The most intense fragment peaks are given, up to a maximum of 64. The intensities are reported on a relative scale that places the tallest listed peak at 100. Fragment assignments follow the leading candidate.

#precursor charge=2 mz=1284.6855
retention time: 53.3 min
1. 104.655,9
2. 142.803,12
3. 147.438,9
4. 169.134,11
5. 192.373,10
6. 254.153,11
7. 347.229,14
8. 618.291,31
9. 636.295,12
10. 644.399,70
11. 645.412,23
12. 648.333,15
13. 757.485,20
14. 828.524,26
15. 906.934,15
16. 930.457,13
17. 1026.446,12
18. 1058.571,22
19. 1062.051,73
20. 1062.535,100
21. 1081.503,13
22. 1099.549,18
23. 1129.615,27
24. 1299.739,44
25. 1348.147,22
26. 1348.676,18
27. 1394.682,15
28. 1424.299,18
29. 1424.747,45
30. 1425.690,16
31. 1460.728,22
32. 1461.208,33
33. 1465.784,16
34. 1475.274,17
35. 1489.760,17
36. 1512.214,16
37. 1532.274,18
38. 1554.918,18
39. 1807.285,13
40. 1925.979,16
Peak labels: {"347.229": "y3", "644.399": "y6", "648.333": "b6", "757.485": "y7", "828.524": "y8"}
Assignment: KGFVSETSEDFESLIAALPSISLK
Certainty: toss-up
Other contenders: none close
Precursor neutral mass: 2567.356 Da

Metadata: Species in the dataset: Cellulophaga lytica and Pseudosulfitobacter pseudonitzschiae. Conditions of this sample: material: cells from agar colonies; medium: RMAR agar (1.2% agar). Digested with trypsin. Instrument and fragmentation method: Orbitrap Exploris 480, HCD.